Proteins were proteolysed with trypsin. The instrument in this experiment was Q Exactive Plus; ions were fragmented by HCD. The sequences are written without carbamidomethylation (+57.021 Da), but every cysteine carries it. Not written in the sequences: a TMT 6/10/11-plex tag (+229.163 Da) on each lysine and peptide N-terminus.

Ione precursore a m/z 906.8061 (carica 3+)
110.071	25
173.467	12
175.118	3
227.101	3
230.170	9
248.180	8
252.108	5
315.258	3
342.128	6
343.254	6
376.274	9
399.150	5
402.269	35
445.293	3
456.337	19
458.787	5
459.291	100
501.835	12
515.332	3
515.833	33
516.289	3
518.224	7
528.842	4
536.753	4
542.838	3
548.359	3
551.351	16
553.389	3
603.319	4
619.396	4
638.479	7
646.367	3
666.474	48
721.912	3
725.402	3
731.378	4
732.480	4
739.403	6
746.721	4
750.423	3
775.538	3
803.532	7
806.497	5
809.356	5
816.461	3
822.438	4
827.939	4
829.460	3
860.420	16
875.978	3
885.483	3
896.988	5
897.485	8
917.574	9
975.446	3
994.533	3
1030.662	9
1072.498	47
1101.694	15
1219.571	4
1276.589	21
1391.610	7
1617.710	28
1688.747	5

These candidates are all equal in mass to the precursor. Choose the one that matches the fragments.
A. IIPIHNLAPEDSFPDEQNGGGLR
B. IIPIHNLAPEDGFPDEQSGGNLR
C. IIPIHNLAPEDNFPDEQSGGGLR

Answer: B
Matched b and y ions by option: 19 for A, 28 for B and 19 for C.

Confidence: very high, 99%
Peaks accounted for:
  459.291 b6(2+)
  666.474 b4
  1072.498 y10
  402.269 b5(2+)
  515.833 b7(2+)
  1617.710 y15
  110.071 immonium H
  1276.589 y12
  456.337 b2
  860.420 y8
  551.351 b8(2+)
  1101.694 b8
  230.170 intact tag
  1030.662 b7
  917.574 b6
  1391.610 y13
  803.532 b5
  638.479 a4
  342.128 PED internal
  343.254 b1
  399.150 PEDG internal
  1688.747 y16
  809.356 y15(2+)
  252.108 HN internal
  731.378 y7
  603.319 y6
  1219.571 y11
  536.753 y10(2+)
  175.118 y1
  227.101 PE internal
  315.258 a1
  975.446 y9
  516.289 y5
  553.389 b3
  721.912 b11(2+)
  775.538 a5
  750.423 b12(2+)
  542.838 b8-17(2+)
  646.367 PIHNLA internal